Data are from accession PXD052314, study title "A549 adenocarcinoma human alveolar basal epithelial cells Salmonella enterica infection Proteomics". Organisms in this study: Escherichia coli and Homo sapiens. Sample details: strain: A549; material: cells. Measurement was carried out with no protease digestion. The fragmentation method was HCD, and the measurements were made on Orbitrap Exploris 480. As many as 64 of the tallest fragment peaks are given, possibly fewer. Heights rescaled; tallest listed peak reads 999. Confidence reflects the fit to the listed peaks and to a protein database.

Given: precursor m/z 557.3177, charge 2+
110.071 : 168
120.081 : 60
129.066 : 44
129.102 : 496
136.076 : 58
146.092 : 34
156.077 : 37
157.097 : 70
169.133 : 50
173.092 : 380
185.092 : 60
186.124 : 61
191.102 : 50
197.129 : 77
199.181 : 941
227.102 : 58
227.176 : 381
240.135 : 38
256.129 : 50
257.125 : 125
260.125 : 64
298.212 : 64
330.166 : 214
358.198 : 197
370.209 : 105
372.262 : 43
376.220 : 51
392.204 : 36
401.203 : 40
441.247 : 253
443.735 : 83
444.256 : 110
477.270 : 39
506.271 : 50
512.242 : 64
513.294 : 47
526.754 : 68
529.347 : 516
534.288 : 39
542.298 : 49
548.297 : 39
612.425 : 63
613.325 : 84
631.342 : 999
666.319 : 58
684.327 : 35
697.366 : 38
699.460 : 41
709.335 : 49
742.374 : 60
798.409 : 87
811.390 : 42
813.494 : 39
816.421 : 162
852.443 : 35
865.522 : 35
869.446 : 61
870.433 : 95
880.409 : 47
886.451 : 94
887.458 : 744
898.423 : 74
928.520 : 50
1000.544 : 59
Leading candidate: LIAGQPGTGKTA (very high, 99%)
Modifications: none | Calculated monoisotopic mass: 1112.6190 Da | Error: +1.7 ppm | Intensity explained: 58% | Cleavages seen: 8 of 11 | Protein match: RuvB-like 2 (RUVBL2, Q9Y230) | Position in protein: 74-85 | Observed mass: 1112.621 Da
Marked peaks: 129.07 -> int(AG); 173.09 -> y2-H2O; 186.12 -> int(GK); 191.10 -> y2; 199.18 -> a2; 227.18 -> b2; 256.13 -> int(PGT); 257.13 -> int(AGQ); 298.21 -> b3; 370.21 -> int(IAGQ); 376.22 -> y4; 441.25 -> int(PGTGK); 477.27 -> y5; 534.29 -> y6; 613.33 -> y7-H2O; 631.34 -> y7; 742.37 -> y8-NH3; 798.41 -> y9-H2O; 816.42 -> y9; 869.45 -> y10-H2O; 870.43 -> y10-NH3; 887.46 -> y10; 1000.54 -> y11